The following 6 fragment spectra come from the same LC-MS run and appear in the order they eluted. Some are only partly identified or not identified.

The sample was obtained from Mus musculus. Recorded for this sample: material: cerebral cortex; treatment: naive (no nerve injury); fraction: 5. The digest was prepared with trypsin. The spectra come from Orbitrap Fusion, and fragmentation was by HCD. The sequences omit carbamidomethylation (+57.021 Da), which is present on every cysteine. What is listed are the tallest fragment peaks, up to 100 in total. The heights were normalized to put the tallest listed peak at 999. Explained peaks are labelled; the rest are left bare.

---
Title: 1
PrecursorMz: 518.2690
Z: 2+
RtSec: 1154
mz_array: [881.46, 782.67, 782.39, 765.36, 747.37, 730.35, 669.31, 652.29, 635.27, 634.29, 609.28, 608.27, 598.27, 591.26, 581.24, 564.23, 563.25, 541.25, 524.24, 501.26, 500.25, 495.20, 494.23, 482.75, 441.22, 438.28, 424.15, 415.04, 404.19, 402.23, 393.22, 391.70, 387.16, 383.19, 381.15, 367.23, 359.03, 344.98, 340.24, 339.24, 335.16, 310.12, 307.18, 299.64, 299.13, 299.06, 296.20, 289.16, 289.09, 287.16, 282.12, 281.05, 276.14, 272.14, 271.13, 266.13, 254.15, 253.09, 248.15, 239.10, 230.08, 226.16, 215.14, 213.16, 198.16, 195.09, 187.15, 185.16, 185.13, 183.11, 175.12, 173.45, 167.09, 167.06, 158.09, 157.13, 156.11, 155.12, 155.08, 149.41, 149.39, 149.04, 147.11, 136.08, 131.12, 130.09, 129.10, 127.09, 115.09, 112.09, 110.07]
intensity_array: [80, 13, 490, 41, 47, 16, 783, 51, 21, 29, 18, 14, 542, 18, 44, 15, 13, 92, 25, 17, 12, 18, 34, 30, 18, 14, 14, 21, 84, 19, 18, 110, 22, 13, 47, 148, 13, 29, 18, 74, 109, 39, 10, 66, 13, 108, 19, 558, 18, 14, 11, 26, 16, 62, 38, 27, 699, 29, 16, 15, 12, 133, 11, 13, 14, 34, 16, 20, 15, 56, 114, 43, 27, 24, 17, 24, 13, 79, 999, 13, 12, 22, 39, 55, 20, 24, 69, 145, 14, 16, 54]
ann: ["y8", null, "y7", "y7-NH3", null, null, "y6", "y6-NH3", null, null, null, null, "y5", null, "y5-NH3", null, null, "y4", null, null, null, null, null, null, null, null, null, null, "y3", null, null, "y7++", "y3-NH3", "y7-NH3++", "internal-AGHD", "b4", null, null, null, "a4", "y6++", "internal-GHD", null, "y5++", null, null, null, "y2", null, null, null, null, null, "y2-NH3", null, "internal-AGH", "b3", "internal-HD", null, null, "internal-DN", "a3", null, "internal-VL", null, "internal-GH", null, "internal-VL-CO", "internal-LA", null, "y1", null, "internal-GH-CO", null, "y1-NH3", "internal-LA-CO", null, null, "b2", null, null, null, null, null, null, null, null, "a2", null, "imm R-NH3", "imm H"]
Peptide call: [+26.0157]-AGVLAGHDNR, fairly high, 85%; else other, very low, 15%
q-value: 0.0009
Measured neutral mass: 1034.523 Da

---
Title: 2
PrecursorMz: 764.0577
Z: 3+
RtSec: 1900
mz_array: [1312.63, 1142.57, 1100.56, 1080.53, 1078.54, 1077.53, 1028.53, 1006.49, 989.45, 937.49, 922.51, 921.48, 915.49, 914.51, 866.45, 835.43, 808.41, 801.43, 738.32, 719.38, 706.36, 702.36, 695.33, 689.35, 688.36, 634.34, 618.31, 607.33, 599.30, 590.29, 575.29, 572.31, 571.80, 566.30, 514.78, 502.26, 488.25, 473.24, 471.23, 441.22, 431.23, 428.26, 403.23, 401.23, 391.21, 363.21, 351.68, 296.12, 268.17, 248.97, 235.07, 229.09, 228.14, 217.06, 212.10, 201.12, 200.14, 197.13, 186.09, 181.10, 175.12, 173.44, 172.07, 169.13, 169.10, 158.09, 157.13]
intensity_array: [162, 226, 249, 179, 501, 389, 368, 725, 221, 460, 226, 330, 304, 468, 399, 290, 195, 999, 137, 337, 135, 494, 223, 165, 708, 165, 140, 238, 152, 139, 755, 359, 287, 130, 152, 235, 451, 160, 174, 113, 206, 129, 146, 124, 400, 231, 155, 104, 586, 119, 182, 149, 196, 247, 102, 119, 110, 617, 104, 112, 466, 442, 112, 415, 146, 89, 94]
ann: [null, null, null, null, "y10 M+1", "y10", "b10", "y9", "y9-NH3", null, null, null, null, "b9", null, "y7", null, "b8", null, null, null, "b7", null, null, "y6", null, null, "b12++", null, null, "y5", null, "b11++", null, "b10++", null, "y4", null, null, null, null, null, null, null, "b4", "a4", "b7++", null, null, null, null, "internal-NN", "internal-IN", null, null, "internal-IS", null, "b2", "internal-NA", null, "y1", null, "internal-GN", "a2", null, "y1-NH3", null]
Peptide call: [+26.0157]-VAGHPDVVINNAAGNFISPSER, fairly high, 85%; else other, very low, 15%
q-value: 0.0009
Measured neutral mass: 2289.151 Da

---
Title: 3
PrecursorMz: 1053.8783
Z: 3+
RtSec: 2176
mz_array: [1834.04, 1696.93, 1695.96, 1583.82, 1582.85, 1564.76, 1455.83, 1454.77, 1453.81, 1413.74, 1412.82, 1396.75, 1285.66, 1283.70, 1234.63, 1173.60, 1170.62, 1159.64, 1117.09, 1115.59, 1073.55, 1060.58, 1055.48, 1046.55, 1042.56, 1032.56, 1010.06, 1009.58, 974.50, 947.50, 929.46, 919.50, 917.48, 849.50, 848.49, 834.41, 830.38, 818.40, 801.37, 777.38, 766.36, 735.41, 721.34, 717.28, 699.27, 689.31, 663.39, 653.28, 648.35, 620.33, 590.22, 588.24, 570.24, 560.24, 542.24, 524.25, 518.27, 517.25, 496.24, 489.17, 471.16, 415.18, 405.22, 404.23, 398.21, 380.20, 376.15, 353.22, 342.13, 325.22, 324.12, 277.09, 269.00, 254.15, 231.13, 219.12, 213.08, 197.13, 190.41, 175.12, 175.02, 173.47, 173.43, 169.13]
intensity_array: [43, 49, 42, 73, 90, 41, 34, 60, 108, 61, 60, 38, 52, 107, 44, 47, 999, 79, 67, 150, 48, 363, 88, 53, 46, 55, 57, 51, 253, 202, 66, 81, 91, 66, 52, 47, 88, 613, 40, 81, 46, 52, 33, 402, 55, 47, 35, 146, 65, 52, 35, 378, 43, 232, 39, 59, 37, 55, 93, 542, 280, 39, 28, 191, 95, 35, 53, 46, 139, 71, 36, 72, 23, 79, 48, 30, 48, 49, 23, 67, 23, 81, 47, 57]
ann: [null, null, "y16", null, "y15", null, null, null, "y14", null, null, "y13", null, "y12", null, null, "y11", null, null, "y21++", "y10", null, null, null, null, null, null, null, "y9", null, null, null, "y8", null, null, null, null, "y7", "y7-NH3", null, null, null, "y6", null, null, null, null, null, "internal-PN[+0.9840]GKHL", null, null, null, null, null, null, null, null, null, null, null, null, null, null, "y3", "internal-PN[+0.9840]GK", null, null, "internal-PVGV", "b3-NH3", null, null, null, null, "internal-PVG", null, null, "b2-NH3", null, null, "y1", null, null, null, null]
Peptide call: QTEMVELVPN[+0.9840]GKHLEGLLPVGVPTTDTQR, fairly high, 90%
Measured neutral mass: 3158.613 Da

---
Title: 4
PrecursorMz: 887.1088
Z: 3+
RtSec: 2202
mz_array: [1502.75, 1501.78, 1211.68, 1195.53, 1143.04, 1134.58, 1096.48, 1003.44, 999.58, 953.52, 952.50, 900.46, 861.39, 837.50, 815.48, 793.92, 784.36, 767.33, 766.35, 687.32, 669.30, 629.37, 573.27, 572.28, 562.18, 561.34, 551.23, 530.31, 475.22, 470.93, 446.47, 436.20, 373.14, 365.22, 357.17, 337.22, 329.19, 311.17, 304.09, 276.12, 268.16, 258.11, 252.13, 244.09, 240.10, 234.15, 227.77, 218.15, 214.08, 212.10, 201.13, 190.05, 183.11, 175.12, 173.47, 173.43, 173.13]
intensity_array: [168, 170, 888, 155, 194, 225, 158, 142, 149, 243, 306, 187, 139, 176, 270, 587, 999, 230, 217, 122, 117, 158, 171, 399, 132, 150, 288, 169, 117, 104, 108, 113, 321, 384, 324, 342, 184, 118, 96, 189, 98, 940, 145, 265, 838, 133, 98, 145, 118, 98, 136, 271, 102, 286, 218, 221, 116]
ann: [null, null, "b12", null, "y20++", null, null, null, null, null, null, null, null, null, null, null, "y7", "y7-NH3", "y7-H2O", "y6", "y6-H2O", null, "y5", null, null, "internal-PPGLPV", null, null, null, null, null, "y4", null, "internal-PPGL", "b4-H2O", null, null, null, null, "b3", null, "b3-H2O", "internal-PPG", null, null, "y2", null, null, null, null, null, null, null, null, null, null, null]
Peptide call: SSTVPPGLPVYLDLCYIPNHSN[+0.9840]SK, medium, 80%; else SSTVPPGLPVYLDLCYIPN[+0.9840]HSNSK, very low, 5%; else other, very low, 15%
Measured neutral mass: 2658.305 Da

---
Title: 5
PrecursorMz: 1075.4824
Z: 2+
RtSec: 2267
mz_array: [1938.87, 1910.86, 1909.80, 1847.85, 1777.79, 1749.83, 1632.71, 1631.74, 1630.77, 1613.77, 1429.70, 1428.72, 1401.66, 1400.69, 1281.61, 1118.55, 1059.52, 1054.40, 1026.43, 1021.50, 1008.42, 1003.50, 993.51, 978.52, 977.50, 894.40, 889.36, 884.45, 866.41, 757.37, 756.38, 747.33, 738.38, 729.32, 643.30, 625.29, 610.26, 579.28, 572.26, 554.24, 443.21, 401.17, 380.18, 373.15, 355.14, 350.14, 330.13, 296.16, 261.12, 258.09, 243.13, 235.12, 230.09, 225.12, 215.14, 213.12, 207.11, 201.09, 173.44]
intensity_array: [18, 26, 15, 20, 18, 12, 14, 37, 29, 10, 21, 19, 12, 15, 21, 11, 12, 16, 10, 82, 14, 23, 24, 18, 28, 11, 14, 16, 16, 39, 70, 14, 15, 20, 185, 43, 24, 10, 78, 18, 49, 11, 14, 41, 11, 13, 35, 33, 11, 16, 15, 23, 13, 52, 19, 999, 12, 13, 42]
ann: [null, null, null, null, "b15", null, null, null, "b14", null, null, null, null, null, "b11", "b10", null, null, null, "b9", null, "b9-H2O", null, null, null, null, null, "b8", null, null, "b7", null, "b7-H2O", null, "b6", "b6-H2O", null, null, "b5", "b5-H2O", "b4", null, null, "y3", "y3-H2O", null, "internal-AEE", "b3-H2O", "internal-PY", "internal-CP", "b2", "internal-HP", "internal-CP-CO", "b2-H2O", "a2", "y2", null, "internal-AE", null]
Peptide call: [+42.0106]-ISAEEALQHPYFSDFCPP, fairly high, 85%; else other, very low, 15%
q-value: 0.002
Measured neutral mass: 2148.950 Da

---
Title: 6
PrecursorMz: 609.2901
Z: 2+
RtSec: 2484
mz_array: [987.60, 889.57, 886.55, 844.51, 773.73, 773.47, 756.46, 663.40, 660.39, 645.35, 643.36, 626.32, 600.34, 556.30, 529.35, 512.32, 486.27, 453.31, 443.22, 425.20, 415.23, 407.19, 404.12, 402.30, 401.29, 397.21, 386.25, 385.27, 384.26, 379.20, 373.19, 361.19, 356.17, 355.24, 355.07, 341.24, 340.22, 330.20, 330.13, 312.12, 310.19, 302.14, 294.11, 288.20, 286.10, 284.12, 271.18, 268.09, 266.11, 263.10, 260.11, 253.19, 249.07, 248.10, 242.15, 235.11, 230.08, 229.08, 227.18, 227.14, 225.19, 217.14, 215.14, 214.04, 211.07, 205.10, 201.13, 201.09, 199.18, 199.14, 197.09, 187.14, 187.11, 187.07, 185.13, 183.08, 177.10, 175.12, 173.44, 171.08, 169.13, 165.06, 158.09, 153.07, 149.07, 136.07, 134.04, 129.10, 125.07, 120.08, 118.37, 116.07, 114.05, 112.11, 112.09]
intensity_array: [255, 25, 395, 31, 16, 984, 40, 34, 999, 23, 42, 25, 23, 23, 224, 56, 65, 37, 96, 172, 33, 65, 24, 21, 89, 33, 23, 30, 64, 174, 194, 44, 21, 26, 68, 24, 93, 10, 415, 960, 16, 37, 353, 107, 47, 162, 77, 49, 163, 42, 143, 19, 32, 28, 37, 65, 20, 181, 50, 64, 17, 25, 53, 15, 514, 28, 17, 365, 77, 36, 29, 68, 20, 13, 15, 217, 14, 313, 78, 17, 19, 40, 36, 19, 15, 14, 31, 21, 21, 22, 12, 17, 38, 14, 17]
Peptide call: none found
Measured neutral mass: 1216.566 Da